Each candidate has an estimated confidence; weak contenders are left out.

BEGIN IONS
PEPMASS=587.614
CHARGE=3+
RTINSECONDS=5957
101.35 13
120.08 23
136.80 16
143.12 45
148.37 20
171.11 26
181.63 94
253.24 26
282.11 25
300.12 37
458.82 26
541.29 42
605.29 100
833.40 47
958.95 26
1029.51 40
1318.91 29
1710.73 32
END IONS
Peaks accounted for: 605.29 [y4]; 833.40 [y6]; 1029.51 [y8]; 171.11 [b2]; 541.29 [y4-CH4SO]; 143.12 [a2]; 282.11 [internal-DPS-H2O]; 300.12 [internal-DPS]; 120.08 [immonium F]
Candidate sequences:
- AVFDPSDPVLDPM(ox)WR, favoured
- AVFDPSDPVLDPMW(ox)R, outside chance
The doubt is over which residue is modified.
Protein: Photosystem II CP47 reaction center protein (psbB, P56777) | Protein's organism: Arabidopsis thaliana | Measured neutral mass: 1759.820 Da

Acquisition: Sample: Arabidopsis thaliana. Sample conditions: genotype: DCS1 overexpression (YFP tag); treatment: immunoprecipitation bait DCS1 (YFP tag). Proteins were digested with trypsin. Acquired on Orbitrap Fusion with HCD.